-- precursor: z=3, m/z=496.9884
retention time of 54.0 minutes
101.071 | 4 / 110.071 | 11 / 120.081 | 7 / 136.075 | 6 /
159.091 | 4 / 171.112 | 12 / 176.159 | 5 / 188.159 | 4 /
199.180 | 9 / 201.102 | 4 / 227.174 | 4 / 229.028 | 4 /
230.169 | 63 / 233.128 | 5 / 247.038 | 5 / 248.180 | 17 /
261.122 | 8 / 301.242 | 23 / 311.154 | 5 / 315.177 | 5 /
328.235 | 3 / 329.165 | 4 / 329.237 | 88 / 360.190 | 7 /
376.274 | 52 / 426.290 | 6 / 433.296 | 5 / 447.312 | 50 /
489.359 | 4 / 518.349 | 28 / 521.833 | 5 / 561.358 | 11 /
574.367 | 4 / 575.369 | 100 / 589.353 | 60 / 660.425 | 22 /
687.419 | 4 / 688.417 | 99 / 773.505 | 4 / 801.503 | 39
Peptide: [TMT6plex]-VPYVIIGAAK[TMT6plex]
Match confidence: secure
Could also be: -
Modified residues: a TMT 6/10/11-plex tag on the N-terminus and a TMT 6/10/11-plex tag on K10
Molecular formula: C66[13C]8H123N13[15N]2O16
Monoisotopic mass: 1487.9481 Da
Explained intensity: 87%
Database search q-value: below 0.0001
Protein: DNA polymerase delta catalytic subunit (Pold1, P52431)
Protein's organism: Mus musculus
Assigned peaks: 136.075 is Y immonium; 171.112 is IG internal; 199.180 is II-CO internal; 227.174 is II internal; 230.169 is whole tag; 233.128 is PY-CO internal; 261.122 is PY internal; 301.242 is a1; 329.237 is b1; 360.190 is PYV internal; 376.274 is y1; 426.290 is b2; 447.312 is y2; 518.349 is y3; 561.358 is a3; 575.369 is y4; 589.353 is b3; 660.425 is a4; 688.417 is b4; 773.505 is a5; 801.503 is b5

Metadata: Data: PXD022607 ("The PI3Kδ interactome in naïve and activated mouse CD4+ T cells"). This one is from Mus musculus. Sample details: material: CD4+ T cell blasts; extract: streptavidin affinity purification; mixed: p110δ-AviTag vs control pull-down, unstimulated vs TCR-stimulated. Digestion enzyme: trypsin. The peptide ions were fragmented by HCD; the mass spectrometer was Q Exactive Plus.